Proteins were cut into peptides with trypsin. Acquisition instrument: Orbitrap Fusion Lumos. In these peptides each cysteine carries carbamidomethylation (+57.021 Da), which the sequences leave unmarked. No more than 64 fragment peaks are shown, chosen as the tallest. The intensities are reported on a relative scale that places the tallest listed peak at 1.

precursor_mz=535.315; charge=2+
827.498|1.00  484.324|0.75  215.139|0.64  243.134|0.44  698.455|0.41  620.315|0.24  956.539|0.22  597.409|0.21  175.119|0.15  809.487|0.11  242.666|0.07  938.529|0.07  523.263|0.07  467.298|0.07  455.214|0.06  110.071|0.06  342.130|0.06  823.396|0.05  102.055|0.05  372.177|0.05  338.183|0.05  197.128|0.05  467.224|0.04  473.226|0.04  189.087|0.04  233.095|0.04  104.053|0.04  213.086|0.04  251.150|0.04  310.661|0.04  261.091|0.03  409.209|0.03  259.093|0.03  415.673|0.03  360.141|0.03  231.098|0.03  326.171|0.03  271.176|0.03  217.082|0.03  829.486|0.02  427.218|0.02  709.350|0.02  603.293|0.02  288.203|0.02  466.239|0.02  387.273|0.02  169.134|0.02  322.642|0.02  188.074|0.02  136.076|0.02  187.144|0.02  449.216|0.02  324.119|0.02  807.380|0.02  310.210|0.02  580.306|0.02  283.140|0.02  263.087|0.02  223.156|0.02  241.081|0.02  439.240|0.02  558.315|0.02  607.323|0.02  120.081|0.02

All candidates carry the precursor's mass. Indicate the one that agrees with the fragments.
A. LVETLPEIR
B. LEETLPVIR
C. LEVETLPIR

LEETLPVIR, option B.

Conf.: 0.99
Peaks accounted for:
175.119 y1
288.203 y2
387.273 y3
484.324 y4
242.666 y4^2
597.409 y5
698.455 y6
827.498 y7
956.539 y8
243.134 b2
372.177 b3
473.226 b4
271.176 y2-NH3
467.298 y4-NH3
809.487 y7-H2O
938.529 y8-H2O
455.214 b4-H2O
215.139 a2
169.134 int. PV-CO
197.128 int. PV
213.086 int. ET-H2O
231.098 int. ET
241.081 int. EE-H2O
259.093 int. EE
310.210 int. LPV
342.130 int. EET-H2O
360.141 int. EET
102.055 E immonium